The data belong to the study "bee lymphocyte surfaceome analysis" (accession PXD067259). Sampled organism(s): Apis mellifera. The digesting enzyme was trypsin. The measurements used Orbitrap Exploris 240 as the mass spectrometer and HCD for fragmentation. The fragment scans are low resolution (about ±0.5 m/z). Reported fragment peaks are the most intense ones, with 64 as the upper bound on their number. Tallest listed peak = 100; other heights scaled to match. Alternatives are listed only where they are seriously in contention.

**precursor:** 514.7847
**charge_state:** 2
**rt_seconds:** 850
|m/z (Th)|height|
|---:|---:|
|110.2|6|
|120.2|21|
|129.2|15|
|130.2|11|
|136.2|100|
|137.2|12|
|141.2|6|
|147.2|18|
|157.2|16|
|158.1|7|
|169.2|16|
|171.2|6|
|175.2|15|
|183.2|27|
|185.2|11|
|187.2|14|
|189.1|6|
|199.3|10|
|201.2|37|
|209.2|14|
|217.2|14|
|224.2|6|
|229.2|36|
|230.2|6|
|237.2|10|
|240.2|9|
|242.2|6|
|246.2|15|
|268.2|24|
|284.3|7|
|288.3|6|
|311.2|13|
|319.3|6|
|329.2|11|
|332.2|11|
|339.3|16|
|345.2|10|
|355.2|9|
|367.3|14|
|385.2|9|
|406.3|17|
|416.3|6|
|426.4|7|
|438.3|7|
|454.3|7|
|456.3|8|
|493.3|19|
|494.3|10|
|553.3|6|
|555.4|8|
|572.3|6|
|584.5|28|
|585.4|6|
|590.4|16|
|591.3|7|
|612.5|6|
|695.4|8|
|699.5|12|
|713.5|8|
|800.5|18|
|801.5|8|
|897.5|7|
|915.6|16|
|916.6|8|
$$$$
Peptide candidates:
- LDTDAPAVVK - very strong, 99%
Modified residues: none
Formula: C45H77N11O16
Precursor error: -0.1 ppm
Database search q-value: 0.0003
Organism: Apis mellifera
Residues the ladder does not order: A5-P6
Annotation: 147.2: y1, 246.2: y2, 345.2: y3, 416.3: y4, 584.5: y6, 699.5: y7, 800.5: y8, 915.6: y9, 229.2: b2, 129.2: y1-H2O, 897.5: y9-H2O, 201.2: a2, 801.5: y8 13C, 916.6: y9 13C